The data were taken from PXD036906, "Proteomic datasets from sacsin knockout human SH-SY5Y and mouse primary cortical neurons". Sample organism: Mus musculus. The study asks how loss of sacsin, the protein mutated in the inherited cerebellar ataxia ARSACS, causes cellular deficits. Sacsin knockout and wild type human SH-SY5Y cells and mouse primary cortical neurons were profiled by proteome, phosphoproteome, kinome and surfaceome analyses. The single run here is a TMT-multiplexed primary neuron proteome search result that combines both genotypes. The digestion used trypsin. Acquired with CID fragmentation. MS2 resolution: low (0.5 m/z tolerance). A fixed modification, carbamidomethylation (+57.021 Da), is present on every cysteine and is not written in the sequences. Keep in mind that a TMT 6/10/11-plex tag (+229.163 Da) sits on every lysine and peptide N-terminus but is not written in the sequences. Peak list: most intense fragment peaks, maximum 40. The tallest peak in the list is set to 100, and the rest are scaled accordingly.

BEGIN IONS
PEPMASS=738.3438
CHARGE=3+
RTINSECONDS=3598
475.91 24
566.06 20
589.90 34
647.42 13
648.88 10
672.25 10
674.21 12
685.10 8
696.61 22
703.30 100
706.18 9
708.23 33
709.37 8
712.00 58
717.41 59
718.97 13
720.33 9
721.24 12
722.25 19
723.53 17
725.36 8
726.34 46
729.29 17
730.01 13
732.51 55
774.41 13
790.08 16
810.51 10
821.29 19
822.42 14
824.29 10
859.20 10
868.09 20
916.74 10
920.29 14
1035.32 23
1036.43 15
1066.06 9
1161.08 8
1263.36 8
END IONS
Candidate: FTTELVDLDCSHSCSGR [secure, 99%]
Mass error: +0.2 ppm
Explained intensity: 61%
Precursor neutral mass: 2212.010 Da
Peak identities:
y8++ 475.91
y5 566.06
y10++ 589.90
y11++ 647.42
y6-H2O 685.10
y12++ 696.61
y6 or b10-H2O++ 703.30
b4 708.23
b4 13C 709.37
b10++ 712.00
precursor-H2O+++ 732.51
y7 790.08
b5 821.29
b12++ 824.29
b13++ or y15++ 868.09
b6 920.29
b7 1035.32
b7 13C 1036.43
y10-NH3 1161.08
b9 1263.36